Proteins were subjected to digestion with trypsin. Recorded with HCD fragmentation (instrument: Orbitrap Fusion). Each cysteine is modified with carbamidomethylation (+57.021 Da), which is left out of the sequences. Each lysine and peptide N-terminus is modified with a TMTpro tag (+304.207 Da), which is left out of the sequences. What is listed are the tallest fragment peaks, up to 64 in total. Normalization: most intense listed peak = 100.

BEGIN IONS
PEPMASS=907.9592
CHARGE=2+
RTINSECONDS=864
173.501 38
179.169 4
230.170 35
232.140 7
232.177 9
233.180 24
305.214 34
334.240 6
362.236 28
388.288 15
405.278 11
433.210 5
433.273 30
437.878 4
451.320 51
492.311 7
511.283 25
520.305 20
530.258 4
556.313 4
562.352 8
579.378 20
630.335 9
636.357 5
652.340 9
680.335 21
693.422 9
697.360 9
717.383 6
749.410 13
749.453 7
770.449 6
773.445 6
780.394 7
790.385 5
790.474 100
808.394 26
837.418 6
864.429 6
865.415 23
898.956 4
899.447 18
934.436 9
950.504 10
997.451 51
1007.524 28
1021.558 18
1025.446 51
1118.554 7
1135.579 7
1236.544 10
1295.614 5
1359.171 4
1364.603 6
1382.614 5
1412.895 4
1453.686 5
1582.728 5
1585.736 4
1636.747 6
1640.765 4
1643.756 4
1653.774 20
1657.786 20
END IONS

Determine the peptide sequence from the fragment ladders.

The neutral mass of the precursor (m/z 907.9592, 2+) is 1813.904 Da.

Stepping through the y ions from the C-terminus, beginning from water plus a proton (19.018):
y1 451.320: +432.302 = K(+304.21)
y2 579.378: +128.058 = Q
y3 693.422: +114.044 = N
y4 790.474: +97.052 = P
y5 950.504: +160.030 = C(+57.02)
y6 1007.524: +57.020 = G
y7 1135.579: +128.055 = Q
y8 1295.614: +160.035 = C(+57.02)
y10 1453.686: +158.072 = tentatively A + S, or G + T, order unknown
Taking the last y ion from MH+ leaves 361.23 = G with the terminal +304.21

The b ladder begins at 1.007 (a proton) and is read from the N-terminus:
b1 362.236: +361.229 = G with the terminal +304.21
b2 433.273: +71.037 = A
b3 520.305: +87.032 = S
b4 680.335: +160.030 = C(+57.02)
b5 808.394: +128.059 = Q
b6 865.415: +57.021 = G
b7 1025.446: +160.031 = C(+57.02)
b9 1236.544: +211.098 = tentatively N + P, order unknown
b10 1364.603: +128.059 = Q
Whole peptide (MH+, less water) minus the last b ion: 432.30 = K(+304.21)

The peptide assignment is GASCQGCPNQK, for which the calculated mass is 1813.906 Da.

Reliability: very high, 99%
Ion assignments:
mz,ion
305.21,tag ion
334.24,a1
362.24,b1
405.28,a2
433.27,b2
451.32,y1
492.31,a3
520.31,b3
562.35,y2-NH3
579.38,y2
652.34,a4
680.34,b4
693.42,y3
773.45,y4-NH3
780.39,a5
790.39,b5-H2O
790.47,y4
808.39,b5
837.42,a6
865.42,b6
898.96,prec-H2O++
899.45,prec-NH3++
950.50,y5
997.45,a7
1007.52,y6
1025.45,b7
1118.55,y7-NH3
1135.58,y7
1236.54,b9
1295.61,y8
1364.60,b10
1453.69,y10